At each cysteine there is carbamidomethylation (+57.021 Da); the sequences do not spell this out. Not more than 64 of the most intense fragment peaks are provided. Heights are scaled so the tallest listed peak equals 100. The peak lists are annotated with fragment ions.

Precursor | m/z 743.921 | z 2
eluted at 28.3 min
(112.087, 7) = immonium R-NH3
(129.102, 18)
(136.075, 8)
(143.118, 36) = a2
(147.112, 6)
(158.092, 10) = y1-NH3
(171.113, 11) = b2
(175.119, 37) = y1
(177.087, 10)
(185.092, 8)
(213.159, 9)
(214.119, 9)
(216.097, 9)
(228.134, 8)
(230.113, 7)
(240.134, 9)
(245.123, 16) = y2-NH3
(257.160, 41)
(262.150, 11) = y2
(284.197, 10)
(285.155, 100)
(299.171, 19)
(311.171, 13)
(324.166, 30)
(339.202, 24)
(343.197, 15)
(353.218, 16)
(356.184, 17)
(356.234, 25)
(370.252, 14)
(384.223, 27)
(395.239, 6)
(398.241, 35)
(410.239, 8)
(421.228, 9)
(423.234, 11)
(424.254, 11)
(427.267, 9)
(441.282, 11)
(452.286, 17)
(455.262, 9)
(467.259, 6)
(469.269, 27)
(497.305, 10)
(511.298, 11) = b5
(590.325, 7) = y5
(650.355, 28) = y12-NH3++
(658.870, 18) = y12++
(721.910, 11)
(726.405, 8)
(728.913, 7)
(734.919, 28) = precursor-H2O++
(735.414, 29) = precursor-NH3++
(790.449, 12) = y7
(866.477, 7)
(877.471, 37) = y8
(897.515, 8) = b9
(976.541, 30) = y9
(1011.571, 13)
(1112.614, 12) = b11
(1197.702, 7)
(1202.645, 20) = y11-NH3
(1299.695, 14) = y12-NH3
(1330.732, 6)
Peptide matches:
- GLPSRVSSINTISR (0.99)
Modifications: none | Chemical formula: C62H111N21O21 | Calculated mass: 1485.8263 Da | Bonds covered: 8 of 13 | Neutral mass: 1485.827 Da | Residues the ladder does not order: G1-L2, P3-R5, S8-I9, N10-T11

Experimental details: Conditions of this sample: run type: standard. Peptides were fragmented with HCD. The sample consists of synthetic peptides.